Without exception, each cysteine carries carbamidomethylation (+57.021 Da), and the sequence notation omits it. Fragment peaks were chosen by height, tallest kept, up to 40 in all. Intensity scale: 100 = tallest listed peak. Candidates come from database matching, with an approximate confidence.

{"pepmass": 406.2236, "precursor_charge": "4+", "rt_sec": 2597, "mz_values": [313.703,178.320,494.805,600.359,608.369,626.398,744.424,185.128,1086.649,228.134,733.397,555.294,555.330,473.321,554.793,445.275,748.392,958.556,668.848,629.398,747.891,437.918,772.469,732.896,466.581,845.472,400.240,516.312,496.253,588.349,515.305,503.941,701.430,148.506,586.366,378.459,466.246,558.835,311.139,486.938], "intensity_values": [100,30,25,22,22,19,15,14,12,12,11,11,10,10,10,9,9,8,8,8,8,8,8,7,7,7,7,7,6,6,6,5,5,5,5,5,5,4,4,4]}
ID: YFEGRPVIEEVKR 90%
Modifications: none; Precursor error: +1.8 ppm; Matched intensity: 18%; Bond coverage: 6 of 12; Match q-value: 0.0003; Observed mass: 1620.865 Da
Peak identities:
b2 311.139
y11^3 437.918
y12^3 486.938
z4 515.305
z4+1 516.312
c9^2 554.793
c9^2+i 555.294
z9^2 555.330
c11^2 668.848
c12^2 732.896
c12^2+i 733.397

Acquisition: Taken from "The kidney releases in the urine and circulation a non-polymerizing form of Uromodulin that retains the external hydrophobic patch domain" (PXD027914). Sample details: organism: Homo sapiens; method: Orbitrap Fusion Lumos, trypsin digest, EThcD. The digestion used trypsin. The technique used to fragment the peptides was EThcD.